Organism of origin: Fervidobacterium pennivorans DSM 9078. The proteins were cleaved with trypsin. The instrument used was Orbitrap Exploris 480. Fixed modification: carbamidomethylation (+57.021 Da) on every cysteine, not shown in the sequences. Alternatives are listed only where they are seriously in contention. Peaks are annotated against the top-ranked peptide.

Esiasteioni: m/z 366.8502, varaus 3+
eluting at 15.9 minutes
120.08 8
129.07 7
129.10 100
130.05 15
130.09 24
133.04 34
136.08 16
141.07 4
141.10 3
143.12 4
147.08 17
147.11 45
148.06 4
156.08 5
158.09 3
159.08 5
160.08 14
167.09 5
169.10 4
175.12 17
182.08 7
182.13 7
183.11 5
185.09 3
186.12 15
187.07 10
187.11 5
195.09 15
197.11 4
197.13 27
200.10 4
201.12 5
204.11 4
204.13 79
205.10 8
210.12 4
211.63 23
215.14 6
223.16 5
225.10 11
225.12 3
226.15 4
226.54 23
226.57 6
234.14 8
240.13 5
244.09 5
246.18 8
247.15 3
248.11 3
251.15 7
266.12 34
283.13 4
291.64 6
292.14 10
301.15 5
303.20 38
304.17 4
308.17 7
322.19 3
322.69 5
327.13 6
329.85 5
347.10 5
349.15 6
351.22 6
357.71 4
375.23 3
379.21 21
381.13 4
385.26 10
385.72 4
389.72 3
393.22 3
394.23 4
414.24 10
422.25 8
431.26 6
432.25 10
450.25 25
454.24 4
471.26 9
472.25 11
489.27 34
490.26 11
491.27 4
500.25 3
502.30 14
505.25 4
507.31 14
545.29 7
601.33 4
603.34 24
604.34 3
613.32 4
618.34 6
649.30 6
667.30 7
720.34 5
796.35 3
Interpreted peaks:
- y1, 147.11
- y2, 204.13
- y3, 303.20
- y4, 432.25
- y5, 489.27
- y6, 649.30
- y7, 720.34
- b2, 129.07
- b3, 266.12
- b4, 379.21
- b5, 450.25
- b7, 667.30
- y1-H2O, 129.10
- y1-NH3, 130.09
- y2-H2O, 186.12
- y2-NH3, 187.11
- y4-H2O, 414.24
- y5-H2O, 471.26
- y10-H2O²⁺, 505.25
- b3-H2O, 248.11
- a4, 351.22
- a5, 422.25
- internal GHL, 308.17
- internal HLA, 322.19
- internal CGE, 347.10
- imm. C(cam), 133.04
Ranked matches: {"AGHLACGEVGK": "very high"}
PTMs: only the fixed ones
Chemical formula: C45H75N15O15S
Theoretical neutral mass: 1097.5288 Da
Bonds covered: 9 of 10
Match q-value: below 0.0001
Measured neutral mass: 1097.529 Da
Order not shown by the fragments: A1-G2